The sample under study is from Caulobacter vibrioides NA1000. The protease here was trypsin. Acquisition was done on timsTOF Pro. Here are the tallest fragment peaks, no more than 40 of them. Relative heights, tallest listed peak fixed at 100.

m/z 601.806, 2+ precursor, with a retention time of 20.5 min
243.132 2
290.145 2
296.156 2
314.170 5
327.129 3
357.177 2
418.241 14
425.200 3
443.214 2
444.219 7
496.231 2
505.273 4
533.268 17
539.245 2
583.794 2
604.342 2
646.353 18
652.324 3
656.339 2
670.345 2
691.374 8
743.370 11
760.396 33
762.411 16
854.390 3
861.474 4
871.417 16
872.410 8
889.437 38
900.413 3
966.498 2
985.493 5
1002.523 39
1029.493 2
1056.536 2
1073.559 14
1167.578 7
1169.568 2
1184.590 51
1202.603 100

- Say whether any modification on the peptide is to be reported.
  No, there is none to report.

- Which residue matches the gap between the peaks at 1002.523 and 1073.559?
  The peaks are 71.036 apart, matching alanine (A) with residue mass 71.037.

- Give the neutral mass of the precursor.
  From (m/z − 1.00728) × 2 we get 1201.597 Da.

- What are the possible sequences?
  #1 EALENLDKDR, probability 99%

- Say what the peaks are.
  - 243.132: internal LE
- 290.145: y2
- 314.170: b3
- 357.177: internal LEN
- 418.241: y3
- 425.200: b4-H2O
- 443.214: b4
- 533.268: y4
- 539.245: b5-H2O
- 646.353: y5
- 670.345: b6
- 743.370: y6-NH3
- 760.396: y6
- 872.410: y7-NH3
- 889.437: y7
- 985.493: y8-NH3
- 1002.523: y8
- 1056.536: y9-NH3
- 1073.559: y9
- 1202.603: prec

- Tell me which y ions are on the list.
  y2, y3, y4, y5, y6, y7, y8 and y9.

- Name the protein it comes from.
  Glutamine synthetase (glnA, A0A0H3C9D7), residues 417 to 426.

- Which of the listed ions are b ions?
  b3, b4 and b6.

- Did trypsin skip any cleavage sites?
  Count: 1. Location: after K8.